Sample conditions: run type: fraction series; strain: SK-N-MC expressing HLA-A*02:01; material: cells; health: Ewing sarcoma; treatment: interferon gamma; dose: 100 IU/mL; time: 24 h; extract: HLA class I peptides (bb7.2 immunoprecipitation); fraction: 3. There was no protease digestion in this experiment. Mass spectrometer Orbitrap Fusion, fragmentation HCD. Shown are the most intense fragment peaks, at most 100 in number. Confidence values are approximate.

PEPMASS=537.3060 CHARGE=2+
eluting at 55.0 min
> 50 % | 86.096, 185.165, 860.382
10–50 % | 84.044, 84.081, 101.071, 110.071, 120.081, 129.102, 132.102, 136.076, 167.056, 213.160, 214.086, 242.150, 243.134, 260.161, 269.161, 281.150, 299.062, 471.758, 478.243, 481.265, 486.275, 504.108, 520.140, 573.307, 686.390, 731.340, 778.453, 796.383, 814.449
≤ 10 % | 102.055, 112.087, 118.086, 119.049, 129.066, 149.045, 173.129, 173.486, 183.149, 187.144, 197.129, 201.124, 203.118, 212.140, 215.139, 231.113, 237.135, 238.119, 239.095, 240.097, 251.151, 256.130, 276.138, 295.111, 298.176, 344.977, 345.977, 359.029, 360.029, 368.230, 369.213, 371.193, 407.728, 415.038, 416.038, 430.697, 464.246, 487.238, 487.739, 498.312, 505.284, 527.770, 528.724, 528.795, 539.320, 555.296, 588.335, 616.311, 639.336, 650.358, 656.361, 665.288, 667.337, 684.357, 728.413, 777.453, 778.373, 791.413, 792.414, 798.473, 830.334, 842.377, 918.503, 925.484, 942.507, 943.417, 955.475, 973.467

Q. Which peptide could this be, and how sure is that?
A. KM[+15.9949]PISLQQI
Assignment confidence: 0.99

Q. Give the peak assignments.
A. 86.096 imm L/I, 814.449 b7, 84.081 imm K-NH3, 84.044 imm Q-NH3, 243.134 y2-NH3, 242.150 y2-H2O, 471.758 b8++, 101.071 imm Q, 132.102 y1, 486.275 b4, 260.161 y2, 686.390 b6, 573.307 b5, 276.138 b2, 528.795 precursor-NH3++, 407.728 b7++, 588.335 y5, 212.140 b2-CH4SO, 798.473 y7, 942.507 b8, 555.296 b5-H2O, 298.176 PIS internal, 925.484 b8-NH3, 371.193 y3-NH3, 539.320 PISLQ internal
Probable second peptide in the scan: VLEDM[+15.9949]TVHL, charge 2, m/z 536.77; its peaks: 213.160 b2, 269.161 y2, 368.230 y3, 616.311 y5, 731.340 y6, 860.382 y7, 973.467 y8